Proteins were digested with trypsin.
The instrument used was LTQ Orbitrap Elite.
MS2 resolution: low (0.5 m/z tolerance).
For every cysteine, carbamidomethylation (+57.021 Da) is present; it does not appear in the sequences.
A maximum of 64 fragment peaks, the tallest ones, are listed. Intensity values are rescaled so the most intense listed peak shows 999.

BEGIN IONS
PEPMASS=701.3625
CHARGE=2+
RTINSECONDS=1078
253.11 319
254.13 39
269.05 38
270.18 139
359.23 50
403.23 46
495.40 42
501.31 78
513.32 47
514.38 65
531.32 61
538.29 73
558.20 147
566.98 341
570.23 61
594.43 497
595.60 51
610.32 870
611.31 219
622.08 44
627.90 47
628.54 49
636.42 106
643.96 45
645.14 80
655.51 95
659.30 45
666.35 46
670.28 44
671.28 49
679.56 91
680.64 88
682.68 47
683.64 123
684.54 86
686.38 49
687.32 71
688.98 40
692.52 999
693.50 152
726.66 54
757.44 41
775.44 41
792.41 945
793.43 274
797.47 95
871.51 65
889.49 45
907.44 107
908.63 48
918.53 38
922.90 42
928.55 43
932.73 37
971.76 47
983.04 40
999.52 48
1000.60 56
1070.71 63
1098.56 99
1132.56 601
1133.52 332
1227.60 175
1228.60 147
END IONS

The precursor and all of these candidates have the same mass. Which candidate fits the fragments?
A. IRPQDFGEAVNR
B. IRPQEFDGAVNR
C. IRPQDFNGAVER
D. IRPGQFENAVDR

Best fit: C
The b and y ion matches total 10 for A, 7 for B, 16 for C and 5 for D.

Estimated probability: 0.99
Fragment assignments: 692.52 parent-18^2, 792.41 y7, 610.32 b5, 1132.56 y10, 566.98 y10^2, 1133.52 y10 M+1, 253.11 b2-17, 793.43 y7 M+1, 611.31 b5 M+1, 1227.60 b11, 1228.60 b11 M+1, 270.18 b2, 907.44 y8, 1098.56 b10, 871.51 b7, 531.32 y5, 908.63 y8 M+1, 999.52 b9, 513.32 y5-18, 403.23 y3, 889.49 y8-18, 928.55 b8, 495.40 b4, 757.44 b6, 775.44 y7-17